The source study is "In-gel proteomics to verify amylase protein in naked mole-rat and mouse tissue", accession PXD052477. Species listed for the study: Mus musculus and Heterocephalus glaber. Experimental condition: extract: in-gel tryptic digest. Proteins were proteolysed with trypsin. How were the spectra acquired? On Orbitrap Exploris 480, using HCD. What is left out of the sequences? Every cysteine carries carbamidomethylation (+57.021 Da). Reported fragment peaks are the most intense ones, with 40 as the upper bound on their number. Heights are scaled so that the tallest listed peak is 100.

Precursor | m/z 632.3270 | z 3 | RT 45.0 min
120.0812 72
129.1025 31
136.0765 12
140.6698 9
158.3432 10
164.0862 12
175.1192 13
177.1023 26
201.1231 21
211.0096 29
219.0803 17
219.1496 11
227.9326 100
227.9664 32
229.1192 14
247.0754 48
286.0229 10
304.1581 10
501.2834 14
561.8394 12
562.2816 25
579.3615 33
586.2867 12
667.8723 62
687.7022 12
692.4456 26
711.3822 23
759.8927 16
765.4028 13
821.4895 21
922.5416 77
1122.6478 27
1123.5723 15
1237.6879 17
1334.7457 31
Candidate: MDINSPDSLTEIYKLR, secure, 99%
Modified residues: none
Elemental formula: C82H135N21O28S
Mass error: +4.5 ppm
Intensity explained: 51%
Bonds covered: 10 of 15
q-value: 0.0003
Measured neutral mass: 1893.959 Da
Residues the ladder does not order: M1-D2, I3-N4, S8-L9, Y13-L15
Ions assigned:
175.12,y1+
579.36,y4+
692.45,y5+
821.49,y6+
922.54,y7+
1122.65,y9+
561.84,y9++
1237.69,y10+
1334.75,y11+
667.87,y11++
711.38,y12++
247.08,b2+
759.89,y13-NH3++
219.08,a2+
201.12,internal SL
229.12,internal DI
136.08,immonium Y